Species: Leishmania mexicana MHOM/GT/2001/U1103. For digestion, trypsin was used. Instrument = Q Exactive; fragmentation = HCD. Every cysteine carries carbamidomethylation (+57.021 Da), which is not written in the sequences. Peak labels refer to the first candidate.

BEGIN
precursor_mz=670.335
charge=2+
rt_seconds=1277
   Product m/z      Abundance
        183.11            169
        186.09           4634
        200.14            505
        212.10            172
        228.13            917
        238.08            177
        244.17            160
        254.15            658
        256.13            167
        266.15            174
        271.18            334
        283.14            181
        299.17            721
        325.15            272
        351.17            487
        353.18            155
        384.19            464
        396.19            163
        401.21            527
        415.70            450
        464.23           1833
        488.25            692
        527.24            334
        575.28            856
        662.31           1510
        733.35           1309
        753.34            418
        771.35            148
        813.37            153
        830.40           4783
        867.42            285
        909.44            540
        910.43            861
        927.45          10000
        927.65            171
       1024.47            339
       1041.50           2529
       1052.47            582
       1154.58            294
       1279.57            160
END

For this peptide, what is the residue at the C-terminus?
Arginine (R).

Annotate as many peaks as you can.
186.09 = b2, 200.14 = NI-CO internal, 212.10 = NP internal, 228.13 = NI internal, 256.13 = PAS internal, 266.15 = PPA internal, 271.18 = a3, 299.17 = b3, 353.18 = PPAS internal, 384.19 = y3-NH3, 396.19 = b4-NH3, 401.21 = y3, 415.70 = y8++, 464.23 = y9++, 488.25 = y4, 527.24 = PPASSS internal, 575.28 = y5, 662.31 = y6, 733.35 = y7, 813.37 = y8-NH3, 830.40 = y8, 909.44 = y9-H2O, 910.43 = y9-NH3, 927.45 = y9, 1024.47 = y10-NH3, 1041.50 = y10, 1154.58 = y11

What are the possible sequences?
ANINPPASSSPER [99%]

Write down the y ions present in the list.
y3, y4, y5, y6, y7, y8, y9, y10 and y11.

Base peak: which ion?
m/z 927.45 is identified as y9, representing the last 9 residues (PPASSSPER), charge 1+.